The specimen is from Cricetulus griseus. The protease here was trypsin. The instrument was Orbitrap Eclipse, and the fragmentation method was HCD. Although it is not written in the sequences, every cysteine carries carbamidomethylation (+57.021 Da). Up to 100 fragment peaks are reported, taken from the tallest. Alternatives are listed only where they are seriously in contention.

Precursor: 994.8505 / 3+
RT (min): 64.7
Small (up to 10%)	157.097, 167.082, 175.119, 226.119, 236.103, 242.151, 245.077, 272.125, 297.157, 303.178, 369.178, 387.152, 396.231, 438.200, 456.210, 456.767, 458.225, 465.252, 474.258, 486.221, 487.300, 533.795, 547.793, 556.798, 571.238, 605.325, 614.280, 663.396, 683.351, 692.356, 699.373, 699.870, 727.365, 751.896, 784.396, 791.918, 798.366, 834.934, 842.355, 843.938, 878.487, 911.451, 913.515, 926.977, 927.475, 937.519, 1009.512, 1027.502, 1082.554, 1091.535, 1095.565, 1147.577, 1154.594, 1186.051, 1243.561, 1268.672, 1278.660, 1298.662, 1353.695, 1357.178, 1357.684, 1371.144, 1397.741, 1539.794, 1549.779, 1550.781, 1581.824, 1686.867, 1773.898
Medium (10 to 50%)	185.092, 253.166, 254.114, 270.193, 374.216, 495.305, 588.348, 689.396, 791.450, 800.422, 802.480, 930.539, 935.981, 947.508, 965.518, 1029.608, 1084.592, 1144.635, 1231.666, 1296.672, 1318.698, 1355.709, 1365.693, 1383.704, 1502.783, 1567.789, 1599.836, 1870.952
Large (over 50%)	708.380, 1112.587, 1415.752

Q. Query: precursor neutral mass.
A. The expression (m/z − 1.00728) × 3 evaluates to 2981.530 Da.

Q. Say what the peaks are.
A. 175.119 [y1]; 303.178 [y2]; 374.216 [y3]; 487.300 [y4]; 588.348 [y5]; 689.396 [y6]; 802.480 [y7]; 930.539 [y8]; 1029.608 [y9]; 1144.635 [y10]; 1231.666 [y11]; 1318.698 [y12]; 1415.752 [y13]; 708.380 [y13++]; 1502.783 [y14]; 751.896 [y14++]; 1599.836 [y15]; 800.422 [y15++]; 1686.867 [y16]; 843.938 [y16++]; 1773.898 [y17]; 1870.952 [y18]; 935.981 [y18++]; 1009.512 [y19++]; 1357.178 [y26++]; 270.193 [b2]; 495.305 [b4]; 663.396 [b6]; 791.450 [b7]; 396.231 [b7++]; 878.487 [b8]; 965.518 [b9]; 1112.587 [b10]; 556.798 [b10++]; 605.325 [b11++]; 1296.672 [b12]; 1383.704 [b13]; 692.356 [b13++]; 1567.789 [b15]; 784.396 [b15++]; 1147.577 [b22++]; 913.515 [y8-NH3]; 456.767 [y8-H2O++]; 1397.741 [y13-H2O]; 699.373 [y13-H2O++]; 699.870 [y13-NH3++]; 1581.824 [y15-H2O]; 834.934 [y16-H2O++]; 926.977 [y18-H2O++]; 927.475 [y18-NH3++]; 253.166 [b2-NH3]; 947.508 [b9-H2O]; 474.258 [b9-H2O++]; 1095.565 [b10-NH3]; 547.793 [b10-H2O++]; 1278.660 [b12-H2O]; 1365.693 [b13-H2O]; 683.351 [b13-H2O++]; 1549.779 [b15-H2O]; 911.451 [b18-NH3++]; 937.519 [a9]; 1084.592 [a10]; 1268.672 [a12]; 1355.709 [a13]; 1539.794 [a15]; 157.097 [internal PS-CO]; 167.082 [internal PS-H2O]; 185.092 [internal PS]; 226.119 [internal PQ]; 242.151 [internal QL]; 254.114 [internal PSS-H2O]; 272.125 [internal PSS]; 297.157 [internal QPA]; 369.178 [internal PSSP]; 387.152 [internal PSSD]; 456.210 [internal PSSPS]; 486.221 [internal PSSDV]; 571.238 [internal PSPSSD]; 614.280 [internal PSSDVQ]; 1357.684 [y26++ isotope]; 1550.781 [b15-H2O isotope]

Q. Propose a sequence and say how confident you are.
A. LRPQPAQSSFPSSPSPSSDVQLTTLAQR
Est. probability: 99%